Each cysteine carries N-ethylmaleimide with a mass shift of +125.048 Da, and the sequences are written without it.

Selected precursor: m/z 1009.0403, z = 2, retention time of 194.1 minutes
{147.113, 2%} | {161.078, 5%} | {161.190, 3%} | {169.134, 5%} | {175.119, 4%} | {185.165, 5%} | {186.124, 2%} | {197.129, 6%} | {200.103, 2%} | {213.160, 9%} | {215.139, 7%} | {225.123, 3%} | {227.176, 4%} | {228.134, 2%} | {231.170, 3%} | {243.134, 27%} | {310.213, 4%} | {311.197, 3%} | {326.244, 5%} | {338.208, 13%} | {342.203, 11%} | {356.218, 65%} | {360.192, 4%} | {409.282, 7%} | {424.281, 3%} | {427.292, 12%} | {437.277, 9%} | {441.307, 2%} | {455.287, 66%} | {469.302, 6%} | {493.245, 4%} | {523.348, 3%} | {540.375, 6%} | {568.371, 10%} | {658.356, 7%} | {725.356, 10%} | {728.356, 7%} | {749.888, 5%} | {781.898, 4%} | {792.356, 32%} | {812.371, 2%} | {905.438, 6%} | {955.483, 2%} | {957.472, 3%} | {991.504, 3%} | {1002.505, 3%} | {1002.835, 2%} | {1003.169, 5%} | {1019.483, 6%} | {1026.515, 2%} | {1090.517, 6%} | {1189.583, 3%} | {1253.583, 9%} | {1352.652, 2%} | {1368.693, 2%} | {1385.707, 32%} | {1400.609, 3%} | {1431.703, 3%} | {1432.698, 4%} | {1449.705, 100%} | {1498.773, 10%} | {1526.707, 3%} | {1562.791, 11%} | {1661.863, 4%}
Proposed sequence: ELIVIPVYANLPSDM[+15.9949]QAK
Probability: 99%
Lower-ranked matches: none
Intensity explained: 86%
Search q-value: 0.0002
Species: Drosophila melanogaster
Measured neutral mass: 2016.066 Da
Stretches of unproven order: E1-L2, P12-D14, M15-A17
Annotation: 147.113 (y1), 169.134 (int. PV-CO), 185.165 (int. IV-CO), 197.129 (int. PV), 200.103 (int. QA), 213.160 (int. IV), 215.139 (a2), 225.123 (b2-H2O), 227.176 (int. LI), 228.134 (int. NL), 243.134 (b2), 310.213 (int. VIP), 326.244 (int. LIV), 338.208 (b3-H2O), 356.218 (b3), 360.192 (int. PVY), 409.282 (int. VIPV), 427.292 (a4), 437.277 (b4-H2O), 455.287 (b4), 493.245 (y4), 540.375 (a5), 568.371 (b5), 658.356 (int. PVYANL), 725.356 (y13²⁺), 728.356 (y7-CH4SO), 781.898 (y14²⁺), 792.356 (y7), 905.438 (y8), 955.483 (y9-CH4SO), 1019.483 (y9), 1090.517 (y10), 1189.583 (y11-CH4SO), 1253.583 (y11), 1352.652 (y12), 1385.707 (y13-CH4SO), 1431.703 (y13-H2O), 1432.698 (y13-H2O isotope), 1449.705 (y13), 1562.791 (y14), 1661.863 (y15)

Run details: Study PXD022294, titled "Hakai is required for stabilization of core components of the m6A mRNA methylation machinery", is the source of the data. The biological source of the sample is Drosophila melanogaster. Sample conditions: strain: S2R+; material: cells; genotype: control knockdown (lacZ dsRNA). Proteins were digested with trypsin. Instrument: Q Exactive Plus (fragmentation by HCD).